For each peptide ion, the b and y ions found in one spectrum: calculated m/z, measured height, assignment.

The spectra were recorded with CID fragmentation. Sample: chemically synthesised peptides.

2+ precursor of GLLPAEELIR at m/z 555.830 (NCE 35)
171.113|2 (b2)
175.119|1 (y1)
284.197|22 (b3)
288.203|2 (y2)
330.190|1 (y5^2+)
365.708|1 (y6^2+)
381.250|1 (b4)
401.287|1 (y3)
414.235|100 (y7^2+)
452.287|1 (b5)
470.777|40 (y8^2+)
530.330|2 (y4)
581.329|2 (b6)
659.372|3 (y5)
710.372|1 (b7)
730.409|3 (y6)
823.456|3 (b8)
827.462|90 (y7)
936.540|3 (b9)
940.546|3 (y8)

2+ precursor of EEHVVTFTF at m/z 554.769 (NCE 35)
166.086|17 (y1)
248.114|1 (b4^2+)
259.092|1 (b2)
267.134|16 (y2)
348.172|1 (b6^2+)
396.151|1 (b3)
414.202|7 (y3)
472.230|100 (b8^2+)
490.248|1 (y8^2+)
495.220|4 (b4)
515.250|13 (y4)
594.288|11 (b5)
614.318|2 (y5)
695.336|7 (b6)
713.387|1 (y6)
842.404|11 (b7)
850.446|2 (y7)
943.452|39 (b8)

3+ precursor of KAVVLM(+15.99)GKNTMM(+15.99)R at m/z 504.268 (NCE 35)
175.119|3 (y1)
200.139|1 (b2)
227.101|1 (y3^2+)
256.184|1 (b5^2+)
277.625|1 (y4^2+)
299.208|1 (b3)
322.154|1 (y2)
329.701|1 (b6^2+)
334.646|1 (y5^2+)
358.212|1 (b7^2+)
398.276|2 (b4)
398.694|2 (y6^2+)
422.260|1 (b8^2+)
427.205|2 (y7^2+)
453.195|3 (y3)
479.281|3 (b9^2+)
500.722|1 (y8^2+)
511.360|1 (b5)
554.242|6 (y4)
557.264|7 (y9^2+)
595.325|1 (b11^2+)
606.799|10 (y10^2+)
656.333|27 (y11^2+)
658.396|1 (b6)
668.285|6 (y5)
691.851|100 (y12^2+)
715.417|2 (b7)
796.380|1 (y6)
843.512|1 (b8)
853.402|2 (y7)
957.555|1 (b9)
1000.437|1 (y8)
1113.521|1 (y9)
1189.643|1 (b11)
1212.590|1 (y10)

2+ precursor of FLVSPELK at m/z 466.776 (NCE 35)
147.113|1 (y1)
260.197|6 (y2)
261.160|61 (b2)
287.166|1 (y5^2+)
336.700|1 (y6^2+)
360.228|26 (b3)
389.239|2 (y3)
393.242|2 (y7^2+)
447.260|3 (b4)
486.292|7 (y4)
544.313|1 (b5)
573.324|75 (y5)
672.393|100 (y6)
673.356|41 (b6)
785.477|4 (y7)
786.440|4 (b7)

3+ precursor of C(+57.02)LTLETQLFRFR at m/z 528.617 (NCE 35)
175.119|1 (y1)
274.122|11 (b2)
313.182|1 (y4^2+)
322.187|1 (y2)
375.170|7 (b3)
433.753|1 (y6^2+)
478.288|1 (y3)
484.277|12 (y7^2+)
488.254|1 (b4)
548.799|24 (y8^2+)
605.341|33 (y9^2+)
617.296|2 (b5)
625.357|1 (y4)
631.832|1 (b10^2+)
655.864|100 (y10^2+)
705.366|1 (b11^2+)
712.406|7 (y11^2+)
738.441|1 (y5)
846.403|1 (b7)
866.500|1 (y6)
959.487|1 (b8)
967.547|1 (y7)
1106.555|1 (b9)
1310.722|1 (y10)

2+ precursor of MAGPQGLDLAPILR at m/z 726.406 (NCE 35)
203.085|1 (b2)
260.106|1 (b3)
288.203|4 (y2)
357.159|1 (b4)
399.248|1 (y7^2+)
401.287|2 (y3)
455.790|1 (y8^2+)
484.300|1 (y9^2+)
485.218|8 (b5)
498.340|100 (y4)
542.239|5 (b6)
548.330|3 (y10^2+)
569.377|48 (y5)
596.856|62 (y11^2+)
625.367|69 (y12^2+)
655.323|23 (b7)
660.885|13 (y13^2+)
682.461|34 (y6)
770.350|13 (b8)
797.488|84 (y7)
883.434|19 (b9)
910.572|19 (y8)
954.471|46 (b10)
967.594|47 (y9)
1051.524|1 (b11)
1095.652|4 (y10)
1164.608|3 (b12)
1192.705|4 (y11)
1249.726|5 (y12)
1277.692|7 (b13)
1320.763|1 (y13)

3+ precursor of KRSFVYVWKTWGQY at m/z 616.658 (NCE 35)
182.081|10 (y1)
260.156|1 (b4^2+)
285.203|1 (b2)
310.140|3 (y2)
367.161|2 (y3)
372.235|1 (b3)
391.221|7 (b6^2+)
391.695|7 (y6^2+)
440.756|19 (b7^2+)
484.735|6 (y7^2+)
519.304|2 (b4)
533.795|15 (b8^2+)
534.269|15 (y8^2+)
553.241|2 (y4)
597.843|5 (b9^2+)
615.801|1 (y9^2+)
618.372|1 (b5)
648.367|6 (b10^2+)
654.288|3 (y5)
665.335|1 (y10^2+)
741.406|24 (b11^2+)
769.917|6 (b12^2+)
781.436|7 (b6)
782.383|15 (y6)
782.385|15 (y12^2+)
833.946|100 (b13^2+)
860.436|2 (y13^2+)
880.504|9 (b7)
968.462|18 (y7)
1066.583|2 (b8)
1067.531|4 (y8)
1194.678|1 (b9)
1230.594|1 (y9)
1329.663|1 (y10)
1538.827|1 (b12)

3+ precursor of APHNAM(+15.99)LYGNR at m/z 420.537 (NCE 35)
145.085|1 (y2^2+)
169.097|1 (b2)
173.595|1 (y3^2+)
175.119|2 (y1)
210.603|1 (b4^2+)
255.127|17 (y4^2+)
289.162|4 (y2)
306.156|2 (b3)
311.669|10 (y5^2+)
319.639|19 (b6^2+)
346.183|100 (y3)
376.181|39 (b7^2+)
385.187|7 (y6^2+)
420.199|1 (b4)
420.705|1 (y7^2+)
457.713|21 (b8^2+)
477.727|2 (y8^2+)
486.224|1 (b9^2+)
491.236|4 (b5)
509.247|77 (y4)
546.256|3 (y9^2+)
594.783|4 (y10^2+)
622.331|29 (y5)
638.271|14 (b6)
751.356|20 (b7)
769.366|1 (y6)
840.403|1 (y7)
914.419|1 (b8)
954.446|1 (y8)
971.440|1 (b9)

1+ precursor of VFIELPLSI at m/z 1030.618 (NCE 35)
332.218|1 (y3)
360.228|3 (b3)
429.271|100 (y4)
489.271|20 (b4)
542.355|21 (y5)
602.355|66 (b5)
671.397|34 (y6)
699.408|21 (b6)
784.482|18 (y7)
812.492|44 (b7)
899.524|81 (b8)
931.550|1 (y8)

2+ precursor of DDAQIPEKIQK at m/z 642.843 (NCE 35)
231.061|4 (b2)
275.171|1 (y2)
302.098|9 (b3)
323.200|1 (y5^2+)
371.727|1 (y6^2+)
388.255|2 (y3)
428.269|2 (y7^2+)
430.157|19 (b4)
449.219|1 (b8^2+)
492.298|2 (y8^2+)
505.761|1 (b9^2+)
516.350|7 (y4)
527.816|16 (y9^2+)
543.241|15 (b5)
569.791|1 (b10^2+)
585.330|12 (y10^2+)
645.393|1 (y5)
742.446|100 (y6)
769.336|1 (b7)
855.530|18 (y7)
897.431|1 (b8)
983.588|2 (y8)
1010.515|5 (b9)
1054.625|1 (y9)
1138.574|4 (b10)

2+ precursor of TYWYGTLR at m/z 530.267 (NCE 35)
175.119|1 (y1)
265.118|27 (b2)
288.203|1 (y2)
305.171|1 (y5^2+)
389.251|4 (y3)
398.211|9 (y6^2+)
446.272|17 (y4)
451.198|15 (b3)
479.743|1 (y7^2+)
609.336|24 (y5)
614.261|8 (b4)
671.282|1 (b5)
772.330|1 (b6)
795.415|100 (y6)
885.414|1 (b7)
958.478|1 (y7)

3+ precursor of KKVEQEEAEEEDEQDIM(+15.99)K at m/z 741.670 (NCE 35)
243.158|1 (b4^2+)
257.197|3 (b2)
294.148|23 (y2)
356.266|7 (b3)
390.184|2 (y6^2+)
407.232|22 (y3)
436.230|7 (b7^2+)
447.697|3 (y7^2+)
471.748|14 (b8^2+)
485.308|12 (b4)
512.219|4 (y8^2+)
522.259|47 (y4)
536.269|44 (b9^2+)
576.740|7 (y9^2+)
600.791|45 (b10^2+)
613.367|15 (b5)
641.261|4 (y10^2+)
650.318|35 (y5)
665.312|100 (b11^2+)
676.780|6 (y11^2+)
722.826|95 (b12^2+)
742.409|1 (b6)
779.360|42 (y6)
787.347|51 (b13^2+)
805.822|3 (y13^2+)
851.376|64 (b14^2+)
869.852|8 (y14^2+)
871.452|22 (b7)
894.387|81 (y7)
908.890|58 (b15^2+)
934.373|3 (y15^2+)
942.489|28 (b8)
965.432|72 (b16^2+)
983.907|3 (y16^2+)
1023.430|49 (y8)
1038.949|93 (b17^2+)
1047.955|5 (y17^2+)
1071.532|25 (b9)
1152.473|33 (y9)
1200.574|11 (b10)
1281.515|8 (y10)
1329.617|5 (b11)
1352.552|5 (y11)
1444.644|2 (b12)
1481.595|1 (y12)
1573.686|1 (b13)

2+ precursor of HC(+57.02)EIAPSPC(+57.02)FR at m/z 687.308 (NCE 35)
298.097|27 (b2)
306.134|1 (b5^2+)
322.187|2 (y2)
382.181|1 (y6^2+)
398.176|1 (b7^2+)
417.700|1 (y7^2+)
427.139|12 (b3)
474.242|14 (y8^2+)
482.218|2 (y3)
526.718|2 (b9^2+)
540.224|33 (b4)
579.271|10 (y4)
600.252|2 (b10^2+)
611.261|47 (b5)
618.779|8 (y10^2+)
666.303|10 (y5)
708.313|1 (b6)
763.356|100 (y6)
795.345|4 (b7)
834.393|64 (y7)
892.398|1 (b8)
947.477|33 (y8)
1052.429|1 (b9)
1076.519|47 (y9)
1199.497|7 (b10)
1236.550|14 (y10)